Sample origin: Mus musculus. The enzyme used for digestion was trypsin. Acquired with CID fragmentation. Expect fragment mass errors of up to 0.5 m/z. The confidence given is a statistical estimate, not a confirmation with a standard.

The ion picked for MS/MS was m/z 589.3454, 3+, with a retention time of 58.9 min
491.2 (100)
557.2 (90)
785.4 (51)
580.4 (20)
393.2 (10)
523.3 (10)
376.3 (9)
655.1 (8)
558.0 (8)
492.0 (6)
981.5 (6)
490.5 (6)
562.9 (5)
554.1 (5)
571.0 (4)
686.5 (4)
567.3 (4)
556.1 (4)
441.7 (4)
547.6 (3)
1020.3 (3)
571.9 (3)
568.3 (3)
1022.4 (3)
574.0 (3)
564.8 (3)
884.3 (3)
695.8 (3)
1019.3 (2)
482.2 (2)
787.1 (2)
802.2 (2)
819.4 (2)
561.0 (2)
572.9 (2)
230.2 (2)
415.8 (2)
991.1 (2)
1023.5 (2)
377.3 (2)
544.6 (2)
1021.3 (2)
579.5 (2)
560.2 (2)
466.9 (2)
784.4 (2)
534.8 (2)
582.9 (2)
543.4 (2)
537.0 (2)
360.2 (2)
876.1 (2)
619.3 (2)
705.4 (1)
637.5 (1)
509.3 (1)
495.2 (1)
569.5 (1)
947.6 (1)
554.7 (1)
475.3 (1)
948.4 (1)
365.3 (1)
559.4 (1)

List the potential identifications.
{"(tmt)-NPSSAVPPPAGSVK(tmt)": "near certain, 99%"}

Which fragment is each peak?
376.3 [y1]; 377.3 [y1 isotope]; 393.2 [b6^2]; 490.5 [b8^2]; 491.2 [y8^2]; 686.5 [b5]; 785.4 [b6]; 981.5 [y8]

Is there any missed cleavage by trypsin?
Missed cleavages: none.

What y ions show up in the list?
y1 and y8.

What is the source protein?
LIM domain only 7 (Lmo7, A0AAQ4VMW3), residues 1598 to 1611.